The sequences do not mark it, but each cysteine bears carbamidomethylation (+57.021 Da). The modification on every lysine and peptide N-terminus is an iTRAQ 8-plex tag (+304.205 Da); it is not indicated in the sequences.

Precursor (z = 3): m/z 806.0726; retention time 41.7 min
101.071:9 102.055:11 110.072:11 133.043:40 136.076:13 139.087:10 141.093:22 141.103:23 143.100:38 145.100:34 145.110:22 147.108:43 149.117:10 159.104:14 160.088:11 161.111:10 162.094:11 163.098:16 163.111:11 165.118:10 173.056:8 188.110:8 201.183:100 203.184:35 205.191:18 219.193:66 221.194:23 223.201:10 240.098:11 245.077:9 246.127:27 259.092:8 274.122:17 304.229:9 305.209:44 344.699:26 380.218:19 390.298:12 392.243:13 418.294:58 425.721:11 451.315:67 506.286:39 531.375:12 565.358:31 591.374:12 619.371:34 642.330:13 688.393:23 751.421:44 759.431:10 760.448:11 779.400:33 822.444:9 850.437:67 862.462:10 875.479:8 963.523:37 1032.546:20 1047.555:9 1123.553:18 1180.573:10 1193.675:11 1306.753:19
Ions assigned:
mz,ion
101.071,immonium Q
102.055,immonium E
133.043,immonium C(cam)
305.209,whole tag
392.243,b1
451.315,y1
506.286,b2
565.358,y2
591.374,a3
619.371,b3
751.421,y4
779.400,b4
822.444,a5
850.437,b5
862.462,y5-NH3
963.523,b6
1123.553,b7
1180.573,y8
Candidate: SNLCALCIGDEQGENK (confident, 99%)
Mods: only the fixed ones; Calculated monoisotopic mass: 2415.1984 Da

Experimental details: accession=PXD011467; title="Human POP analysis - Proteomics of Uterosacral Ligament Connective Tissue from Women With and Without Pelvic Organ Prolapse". Sample organism: Homo sapiens. Recorded for this sample: material: uterosacral ligament connective tissue. The proteins underwent trypsin digestion. Run on Q Exactive.